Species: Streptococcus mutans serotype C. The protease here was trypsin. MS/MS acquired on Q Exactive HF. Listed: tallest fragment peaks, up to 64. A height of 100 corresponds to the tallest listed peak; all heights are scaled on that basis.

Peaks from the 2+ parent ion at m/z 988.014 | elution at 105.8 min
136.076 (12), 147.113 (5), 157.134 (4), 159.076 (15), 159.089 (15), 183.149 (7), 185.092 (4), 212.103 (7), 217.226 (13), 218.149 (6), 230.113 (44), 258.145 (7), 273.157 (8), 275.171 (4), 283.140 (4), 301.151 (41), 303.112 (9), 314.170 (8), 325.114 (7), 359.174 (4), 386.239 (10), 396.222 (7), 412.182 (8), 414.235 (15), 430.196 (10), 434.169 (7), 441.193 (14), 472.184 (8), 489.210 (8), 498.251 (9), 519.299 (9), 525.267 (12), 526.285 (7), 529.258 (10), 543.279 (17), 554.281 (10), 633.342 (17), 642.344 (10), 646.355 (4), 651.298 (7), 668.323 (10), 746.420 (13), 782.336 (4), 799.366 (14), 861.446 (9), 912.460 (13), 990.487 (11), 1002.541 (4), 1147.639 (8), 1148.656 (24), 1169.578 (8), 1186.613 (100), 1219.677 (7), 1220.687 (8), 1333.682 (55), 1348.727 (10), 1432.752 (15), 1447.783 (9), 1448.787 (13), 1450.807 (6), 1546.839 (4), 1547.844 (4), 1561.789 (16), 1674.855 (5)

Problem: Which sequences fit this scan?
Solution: TGAAIEVFPVEDLNMIQK, probability 0.99

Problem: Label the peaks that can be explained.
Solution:
m/z 147.113: y1
m/z 275.171: y2
m/z 519.299: y4
m/z 633.342: y5
m/z 746.420: y6
m/z 861.446: y7
m/z 990.487: y8
m/z 1186.613: y10
m/z 1333.682: y11
m/z 1432.752: y12
m/z 1561.789: y13
m/z 159.076: b2
m/z 230.113: b3
m/z 301.151: b4
m/z 414.235: b5
m/z 543.279: b6
m/z 642.344: b7
m/z 258.145: y2-NH3
m/z 1169.578: y10-NH3
m/z 212.103: b3-H2O
m/z 283.140: b4-H2O
m/z 396.222: b5-H2O
m/z 525.267: b6-H2O
m/z 273.157: a4
m/z 386.239: a5
m/z 314.170: AIE internal
m/z 359.174: LNM internal
m/z 554.281: PVEDL internal
m/z 668.323: PVEDLN internal